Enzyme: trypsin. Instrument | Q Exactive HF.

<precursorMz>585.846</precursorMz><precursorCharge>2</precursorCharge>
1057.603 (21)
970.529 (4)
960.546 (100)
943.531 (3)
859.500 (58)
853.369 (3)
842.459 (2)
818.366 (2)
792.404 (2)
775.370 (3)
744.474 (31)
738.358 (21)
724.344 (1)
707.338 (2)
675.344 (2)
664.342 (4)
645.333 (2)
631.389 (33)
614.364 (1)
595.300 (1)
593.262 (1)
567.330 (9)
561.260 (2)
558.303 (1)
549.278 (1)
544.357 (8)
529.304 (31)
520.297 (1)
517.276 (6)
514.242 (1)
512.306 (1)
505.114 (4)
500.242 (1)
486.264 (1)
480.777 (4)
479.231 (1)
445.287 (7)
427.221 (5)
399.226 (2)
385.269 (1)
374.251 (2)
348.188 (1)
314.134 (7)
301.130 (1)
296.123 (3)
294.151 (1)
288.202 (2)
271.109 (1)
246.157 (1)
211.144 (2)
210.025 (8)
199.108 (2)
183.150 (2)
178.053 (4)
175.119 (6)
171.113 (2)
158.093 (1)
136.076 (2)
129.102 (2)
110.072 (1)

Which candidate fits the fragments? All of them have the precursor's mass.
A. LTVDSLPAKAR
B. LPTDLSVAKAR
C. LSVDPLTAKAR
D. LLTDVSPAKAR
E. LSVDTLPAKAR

Pick B, LPTDLSVAKAR. How many b and y ions match? 6 for A, 14 for B, 6 for C, 6 for D and 6 for E.

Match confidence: 99%
Annotation:
  175.119 y1
  246.157 y2
  374.251 y3
  445.287 y4
  544.357 y5
  631.389 y6
  744.474 y7
  859.500 y8
  960.546 y9
  480.777 y9++
  1057.603 y10
  529.304 y10++
  211.144 b2
  427.221 b4
  158.093 y1-NH3
  614.364 y6-NH3
  520.297 y10-H2O++
  183.150 a2
  399.226 a4
  171.113 internal VA
  199.108 internal PT
  296.123 internal PTD-H2O
  314.134 internal PTD